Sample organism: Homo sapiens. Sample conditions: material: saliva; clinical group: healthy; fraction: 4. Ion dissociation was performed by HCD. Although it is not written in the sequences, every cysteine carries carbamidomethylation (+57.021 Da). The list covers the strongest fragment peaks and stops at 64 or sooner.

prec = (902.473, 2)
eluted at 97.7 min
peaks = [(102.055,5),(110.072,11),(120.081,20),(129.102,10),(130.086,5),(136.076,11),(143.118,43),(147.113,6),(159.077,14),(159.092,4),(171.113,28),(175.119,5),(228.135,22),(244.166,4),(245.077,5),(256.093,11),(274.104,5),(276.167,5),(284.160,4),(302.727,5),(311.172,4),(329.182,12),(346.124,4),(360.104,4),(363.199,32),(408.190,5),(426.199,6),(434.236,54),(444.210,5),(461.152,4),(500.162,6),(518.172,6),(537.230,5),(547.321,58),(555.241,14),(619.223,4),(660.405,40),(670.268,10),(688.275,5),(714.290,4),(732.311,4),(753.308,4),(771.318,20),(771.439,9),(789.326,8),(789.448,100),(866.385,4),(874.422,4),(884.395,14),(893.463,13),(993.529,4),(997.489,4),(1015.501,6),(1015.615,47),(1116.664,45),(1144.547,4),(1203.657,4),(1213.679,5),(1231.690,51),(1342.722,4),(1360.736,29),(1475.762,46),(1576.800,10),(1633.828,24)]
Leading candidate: GLGTDEDTLIEILASRT
How sure: near certain
Elemental formula: C76H130N20O30
Theoretical neutral mass: 1802.9262 Da
Matched intensity: 86%
Organism: Homo sapiens
Order not fixed by the main ion series: G1-L2, R16-T17
Ion assignments: 789.448 (y7), 547.321 (y5), 434.236 (y4), 1231.690 (y11), 1015.615 (y9), 1475.762 (y13), 1116.664 (y10), 143.118 (a2), 660.405 (y6), 363.199 (y3), 1360.736 (y12), 171.113 (b2), 1633.828 (y15), 228.135 (b3), 771.318 (b8-H2O), 159.077 (GT internal), 884.395 (b9-H2O), 555.241 (b6-H2O), 893.463 (prec-H2O++), 329.182 (b4), 256.093 (GTD-H2O internal), 670.268 (b7-H2O), 1576.800 (y14), 771.439 (y7-H2O), 789.326 (b8), 1015.501 (b10), 426.199 (b5-H2O), 276.167 (y2), 245.077 (DE internal), 444.210 (b5), 1213.679 (y11-H2O), 274.104 (GTD internal), 688.275 (b7), 102.055 (y1-H2O), 461.152 (TDED internal), 311.172 (b4-H2O), 1144.547 (b11), 346.124 (TDE internal), 997.489 (b10-H2O), 360.104 (DED internal), 1342.722 (y12-H2O)